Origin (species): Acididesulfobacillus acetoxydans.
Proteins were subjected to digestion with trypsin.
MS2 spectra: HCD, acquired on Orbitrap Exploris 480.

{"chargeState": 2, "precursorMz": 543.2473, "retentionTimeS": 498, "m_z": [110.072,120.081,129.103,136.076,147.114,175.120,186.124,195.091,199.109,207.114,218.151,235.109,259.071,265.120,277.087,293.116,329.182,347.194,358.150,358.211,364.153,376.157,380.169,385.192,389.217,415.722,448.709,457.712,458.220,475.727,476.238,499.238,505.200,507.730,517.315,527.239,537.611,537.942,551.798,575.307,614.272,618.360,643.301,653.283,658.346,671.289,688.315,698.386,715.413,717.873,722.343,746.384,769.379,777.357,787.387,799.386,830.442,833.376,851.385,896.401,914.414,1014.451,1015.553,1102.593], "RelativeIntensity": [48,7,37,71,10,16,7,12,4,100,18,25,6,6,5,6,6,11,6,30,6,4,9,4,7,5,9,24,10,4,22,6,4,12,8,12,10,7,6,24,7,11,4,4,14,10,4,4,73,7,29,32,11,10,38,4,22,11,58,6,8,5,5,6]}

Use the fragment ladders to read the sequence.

The precursor ion (m/z 543.2473, charge 2+) has a neutral mass of 1084.480 Da.

From a start of water plus a proton (19.018), the y ions read from the C-terminal end:
y1 147.114: +128.096 = K
y2 218.151: +71.037 = A
y3 347.194: +129.043 = E
y4 476.238: +129.044 = E
y5 575.307: +99.069 = V
y6 722.343: +147.036 = M(+15.99)
y7 851.385: +129.042 = E
y8 1014.451: +163.066 = Y
Between the last y ion and the whole peptide (MH+): 71.04 = A

Reading from the N-terminal end, the b series starts at a proton (1.007):
b2 235.109: +234.102 = a gap (could be A + Y, or F + S, or H + P, in either order)
b3 364.153: +129.044 = E

The match is the peptide AYEM[+15.9949]VEEAK. Its calculated mass is 1084.475 Da.

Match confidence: very high
Labelled peaks: 129.103 -> y1-H2O, 136.076 -> Y immonium, 147.114 -> y1, 207.114 -> a2, 218.151 -> y2, 235.109 -> b2, 265.120 -> int. YE-CO, 277.087 -> int. EM[+15.9949], 293.116 -> int. YE, 329.182 -> y3-H2O, 347.194 -> y3, 364.153 -> b3, 376.157 -> int. EM[+15.9949]V, 475.727 -> y8-CH4SO²⁺, 476.238 -> y4, 505.200 -> int. EM[+15.9949]VE, 507.730 -> y8²⁺, 575.307 -> y5, 658.346 -> y6-CH4SO, 722.343 -> y6, 787.387 -> y7-CH4SO, 833.376 -> y7-H2O, 851.385 -> y7, 1014.451 -> y8
Likely co-fragmented peptide: HGGGAFSGKDPTKVDR (3+), giving 175.120 -> y1, 195.091 -> b2, 380.169 -> b5, 389.217 -> y3, 517.315 -> y4, 527.239 -> b6, 614.272 -> b7, 618.360 -> y5, 671.289 -> b8, 715.413 -> y6, 799.386 -> b9, 830.442 -> y7, 914.414 -> b10, 1015.553 -> y9, 1102.593 -> y10